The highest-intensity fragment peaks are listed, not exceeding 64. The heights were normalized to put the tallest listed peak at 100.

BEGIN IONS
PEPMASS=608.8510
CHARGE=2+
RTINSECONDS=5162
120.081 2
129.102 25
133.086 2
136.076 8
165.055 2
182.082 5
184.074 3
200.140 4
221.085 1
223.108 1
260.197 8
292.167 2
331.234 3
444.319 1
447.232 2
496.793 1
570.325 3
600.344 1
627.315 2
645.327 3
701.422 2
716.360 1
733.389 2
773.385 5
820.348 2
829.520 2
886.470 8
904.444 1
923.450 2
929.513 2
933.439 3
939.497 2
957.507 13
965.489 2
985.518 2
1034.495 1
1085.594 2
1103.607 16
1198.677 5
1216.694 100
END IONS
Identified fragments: 136.076 Imm-Y | 260.197 y2+ | 331.234 y3+ | 444.319 y4+ | 496.793 y8++ | 600.344 p-NH3++ | 627.315 b5-H2O+ | 645.327 b5+ | 701.422 y6+ | 773.385 b6+ | 829.520 y7+ | 886.470 b7+ | 929.513 a8+ | 939.497 b8-H2O+ | 957.507 b8+ | 1085.594 b9+ | 1216.694 p+
Assignment: (-17.03)-QLYKEQLAKL 0.99
Modified residues: cyclisation to pyroglutamate on the N-terminus; Elemental formula: C57H93N13O16; Mass error: +0.9 ppm; Taxon: Homo sapiens; Residues the ladder does not order: Q1-L2

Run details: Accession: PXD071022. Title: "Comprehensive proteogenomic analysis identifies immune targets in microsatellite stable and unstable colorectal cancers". The sample material stems from Homo sapiens. Conditions of this sample: material: primary tumor tissue (colon); clinical group: colorectal adenocarcinoma; extract: HLA class I peptides (W6/32 immunoprecipitation). Undigested sample; no protease applied. The data come from Orbitrap Ascend.